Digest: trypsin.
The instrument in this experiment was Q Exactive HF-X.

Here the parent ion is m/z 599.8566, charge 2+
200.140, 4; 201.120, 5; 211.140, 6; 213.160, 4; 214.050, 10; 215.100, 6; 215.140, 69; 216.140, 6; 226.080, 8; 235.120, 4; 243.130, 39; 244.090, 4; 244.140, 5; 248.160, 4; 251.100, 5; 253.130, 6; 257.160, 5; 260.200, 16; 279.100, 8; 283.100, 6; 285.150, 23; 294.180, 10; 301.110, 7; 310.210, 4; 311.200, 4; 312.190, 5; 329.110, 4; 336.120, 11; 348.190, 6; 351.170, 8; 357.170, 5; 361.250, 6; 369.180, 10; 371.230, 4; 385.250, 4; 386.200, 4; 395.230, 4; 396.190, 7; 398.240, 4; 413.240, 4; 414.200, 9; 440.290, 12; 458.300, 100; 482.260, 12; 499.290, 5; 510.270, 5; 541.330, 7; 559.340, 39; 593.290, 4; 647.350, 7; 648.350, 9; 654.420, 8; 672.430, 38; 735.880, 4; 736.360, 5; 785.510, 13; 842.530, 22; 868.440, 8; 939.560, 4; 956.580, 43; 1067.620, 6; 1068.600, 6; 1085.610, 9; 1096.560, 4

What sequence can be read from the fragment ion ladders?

Charge 2+ and m/z 599.8566 put the neutral mass of the precursor at 1197.699 Da.

y ladder from the C-terminus, baseline water + proton = 19.018:
y2 260.200: +241.182 = a gap consistent with K + L/I
y3 361.250: +101.050 = T
y4 458.300: +97.050 = P
y5 559.340: +101.040 = T
y6 672.430: +113.090 = L/I
y7 785.510: +113.080 = L/I
y8 842.530: +57.020 = G
y9 956.580: +114.050 = N
y10 1085.610: +129.030 = E
From the last y ion to the whole peptide (MH+): 113.10 = L/I

b ladder, read from the N-terminal end, beginning with a proton (1.007):
b2 243.130: +242.123 = a gap consistent with E + L/I, or K + N
b3 357.170: +114.040 = N
b4 414.200: +57.030 = G

Result: LENGLLTPT[241.182], incomplete where a mass is shown. Leu and Ile weigh the same, so both are written L.

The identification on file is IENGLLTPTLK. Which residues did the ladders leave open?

241.182 Da is LK, whose residues add up to 241.179.
Total: 1197.697 Da calculated, 1197.699 Da from the precursor.

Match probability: 99%
Matched peaks: 458.300 is y4, 215.140 is a2, 956.580 is y9, 243.130 is b2, 559.340 is y5, 672.430 is y6, 842.530 is y8, 260.200 is y2, 785.510 is y7, 440.290 is y4-H2O, 294.180 is internal LTP-H2O, 1085.610 is y10, 414.200 is b4, 654.420 is y6-H2O, 396.190 is b4-H2O, 541.330 is y5-H2O, 361.250 is y3, 1067.620 is y10-H2O, 1068.600 is y10-NH3, 312.190 is internal LTP, 357.170 is b3, 398.240 is internal NGLL, 413.240 is internal LTPT, 939.560 is y9-NH3, 386.200 is a4